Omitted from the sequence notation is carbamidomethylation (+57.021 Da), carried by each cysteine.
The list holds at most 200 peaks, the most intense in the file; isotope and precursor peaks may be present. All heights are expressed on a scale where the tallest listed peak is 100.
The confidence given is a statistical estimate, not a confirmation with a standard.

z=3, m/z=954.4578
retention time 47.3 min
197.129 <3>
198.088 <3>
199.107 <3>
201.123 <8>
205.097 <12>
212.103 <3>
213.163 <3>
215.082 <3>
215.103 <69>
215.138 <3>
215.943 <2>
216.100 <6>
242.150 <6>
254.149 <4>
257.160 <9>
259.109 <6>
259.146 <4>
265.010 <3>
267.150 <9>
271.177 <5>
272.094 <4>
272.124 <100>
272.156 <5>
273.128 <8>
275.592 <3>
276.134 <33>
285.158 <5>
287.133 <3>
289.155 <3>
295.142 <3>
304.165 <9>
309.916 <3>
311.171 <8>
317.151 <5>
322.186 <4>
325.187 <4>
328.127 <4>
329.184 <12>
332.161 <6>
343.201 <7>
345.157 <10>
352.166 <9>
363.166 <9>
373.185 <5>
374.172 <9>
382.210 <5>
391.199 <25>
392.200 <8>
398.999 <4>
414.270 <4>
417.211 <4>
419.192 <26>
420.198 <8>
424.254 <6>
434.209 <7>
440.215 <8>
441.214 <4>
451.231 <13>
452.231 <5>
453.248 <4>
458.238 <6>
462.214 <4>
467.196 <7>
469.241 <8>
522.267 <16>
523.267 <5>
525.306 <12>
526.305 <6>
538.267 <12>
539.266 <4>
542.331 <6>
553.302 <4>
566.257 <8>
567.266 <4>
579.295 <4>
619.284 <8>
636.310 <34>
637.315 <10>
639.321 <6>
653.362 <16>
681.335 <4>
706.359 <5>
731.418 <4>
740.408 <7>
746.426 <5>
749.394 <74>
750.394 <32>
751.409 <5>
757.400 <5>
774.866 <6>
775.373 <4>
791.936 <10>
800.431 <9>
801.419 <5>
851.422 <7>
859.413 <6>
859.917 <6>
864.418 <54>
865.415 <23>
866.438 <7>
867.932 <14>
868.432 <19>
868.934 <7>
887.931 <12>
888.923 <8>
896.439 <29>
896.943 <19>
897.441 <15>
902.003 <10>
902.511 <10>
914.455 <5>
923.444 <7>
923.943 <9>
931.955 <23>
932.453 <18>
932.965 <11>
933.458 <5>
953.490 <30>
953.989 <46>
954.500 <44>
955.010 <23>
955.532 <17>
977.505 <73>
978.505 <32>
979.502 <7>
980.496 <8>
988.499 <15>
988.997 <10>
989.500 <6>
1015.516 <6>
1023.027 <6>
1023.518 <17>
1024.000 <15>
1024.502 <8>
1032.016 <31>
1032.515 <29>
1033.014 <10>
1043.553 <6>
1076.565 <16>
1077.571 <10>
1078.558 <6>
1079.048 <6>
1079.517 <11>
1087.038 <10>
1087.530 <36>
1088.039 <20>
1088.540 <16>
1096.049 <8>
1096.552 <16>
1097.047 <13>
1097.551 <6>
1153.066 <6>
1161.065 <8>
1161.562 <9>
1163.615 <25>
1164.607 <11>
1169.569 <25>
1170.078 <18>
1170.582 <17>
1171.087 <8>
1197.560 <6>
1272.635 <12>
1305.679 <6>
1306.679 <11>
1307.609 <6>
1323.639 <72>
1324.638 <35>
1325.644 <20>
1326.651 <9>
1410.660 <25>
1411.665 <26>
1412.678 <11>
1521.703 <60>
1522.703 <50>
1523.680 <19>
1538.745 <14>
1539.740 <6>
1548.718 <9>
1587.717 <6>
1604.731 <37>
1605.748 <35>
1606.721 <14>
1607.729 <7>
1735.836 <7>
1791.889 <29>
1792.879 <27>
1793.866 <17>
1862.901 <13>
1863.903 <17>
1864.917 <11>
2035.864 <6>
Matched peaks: no assignments
Candidate: no reliable match
Measured neutral mass: 2860.352 Da

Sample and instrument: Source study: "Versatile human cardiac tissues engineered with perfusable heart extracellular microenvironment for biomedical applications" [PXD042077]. The specimen is from Sus scrofa domesticus. Porcine hearts decellularized and processed to ECM hydrogel; bottom-up proteomics digestion; LC-MS/MS on Q Exactive HF. Experimental condition: material: decellularized heart extracellular matrix hydrogel. The proteins underwent trypsin digestion. Fragmentation: HCD; instrument: Q Exactive HF.